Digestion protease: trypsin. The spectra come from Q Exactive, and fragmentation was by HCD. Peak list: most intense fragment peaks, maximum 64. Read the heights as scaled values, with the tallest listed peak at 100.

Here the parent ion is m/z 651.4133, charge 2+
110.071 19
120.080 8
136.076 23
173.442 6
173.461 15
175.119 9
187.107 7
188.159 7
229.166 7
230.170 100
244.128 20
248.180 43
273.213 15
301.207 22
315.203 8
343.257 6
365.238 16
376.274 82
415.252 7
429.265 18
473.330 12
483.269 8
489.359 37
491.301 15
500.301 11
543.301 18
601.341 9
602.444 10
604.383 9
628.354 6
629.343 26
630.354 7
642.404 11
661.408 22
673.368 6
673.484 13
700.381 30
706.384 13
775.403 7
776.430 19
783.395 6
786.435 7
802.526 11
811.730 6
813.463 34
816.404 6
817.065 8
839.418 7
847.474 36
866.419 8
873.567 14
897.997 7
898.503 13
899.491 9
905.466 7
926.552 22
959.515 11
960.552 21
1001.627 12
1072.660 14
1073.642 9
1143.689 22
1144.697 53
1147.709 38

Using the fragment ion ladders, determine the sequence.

In neutral form, the 2+ precursor at m/z 651.4133 has a mass of 1300.812 Da.

y ladder (C-terminus first), start = water + proton (19.018):
y1 376.274: +357.256 = K(+229.16)
y2 489.359: +113.085 = L/I
y3 602.444: +113.085 = L/I
y4 673.484: +71.040 = A
y5 802.526: +129.042 = E
y6 873.567: +71.041 = A
y7 1001.627: +128.060 = Q
Taking the last y ion from MH+ leaves 300.19 = A with the terminal +229.16

From the N-terminus, the b series, with one proton (1.007) as its origin:
b1 301.207: +300.200 = A with the terminal +229.16
b2 429.265: +128.058 = Q
b3 500.301: +71.036 = A
b4 629.343: +129.042 = E
b5 700.381: +71.038 = A
b6 813.463: +113.082 = L/I
b7 926.552: +113.089 = L/I
Spacing between the final b ion and MH+ minus water: 357.26 = K(+229.16)

The matching peptide is [TMT6plex]-AQAEALIK[TMT6plex]; 1300.812 Da is its calculated mass. The mass differences alone cannot distinguish L from I.

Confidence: secure
Fragment assignments:
- 230.170: cleaved tag
- 376.274: y1
- 489.359: y2
- 813.463: b6
- 700.381: b5
- 629.343: b4
- 926.552: b7
- 301.207: b1
- 429.265: b2
- 273.213: a1
- 873.567: y6
- 673.484: y4
- 1001.627: y7
- 802.526: y5
- 642.404: parent-H2O(2+)
- 500.301: b3
- 602.444: y3
- 483.269: b3-NH3